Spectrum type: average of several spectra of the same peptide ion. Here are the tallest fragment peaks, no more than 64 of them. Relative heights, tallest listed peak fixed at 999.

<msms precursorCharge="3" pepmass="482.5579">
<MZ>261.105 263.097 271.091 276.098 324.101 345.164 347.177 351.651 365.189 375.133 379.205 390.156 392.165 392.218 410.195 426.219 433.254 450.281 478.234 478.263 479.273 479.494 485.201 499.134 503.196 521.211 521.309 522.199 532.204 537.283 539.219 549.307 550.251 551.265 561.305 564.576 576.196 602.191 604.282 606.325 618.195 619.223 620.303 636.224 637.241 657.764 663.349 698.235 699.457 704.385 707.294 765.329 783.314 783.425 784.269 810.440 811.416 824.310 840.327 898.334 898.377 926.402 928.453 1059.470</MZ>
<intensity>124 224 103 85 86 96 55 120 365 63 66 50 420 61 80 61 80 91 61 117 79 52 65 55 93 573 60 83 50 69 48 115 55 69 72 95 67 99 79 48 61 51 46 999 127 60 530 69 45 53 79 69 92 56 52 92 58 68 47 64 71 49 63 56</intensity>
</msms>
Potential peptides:
1. VHQLAGGFDEGC[+57.0215]R (99%)
Modifications: carbamidomethylation on C12
Monoisotopic mass: 1444.6517 Da
Share of listed intensity explained: 59%
Assignments: y3 +GC[+57.0215]R at 392.165 | y4 +E at 521.211 | y4(2+) at 261.105 | y5 +D at 636.224 | y6 +F at 783.314 | y7 +G at 840.327 | b3 +VHQ at 365.189 | b4 +L at 478.263 | b5 +A at 549.307 | b6 +G at 606.325 | b7 +G at 663.349 | b8 +F at 810.440 | y3-17 at 375.133 | y4-18 at 503.196 | y5-17 at 619.223 | b3-18 at 347.177 | a4 at 450.281 | a5 at 521.309 | internal FD at 263.097 | internal HQL at 379.205 | b4 M+1 at 479.273

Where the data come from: The sample originates from Zea mays. Method used for fragmentation: CID.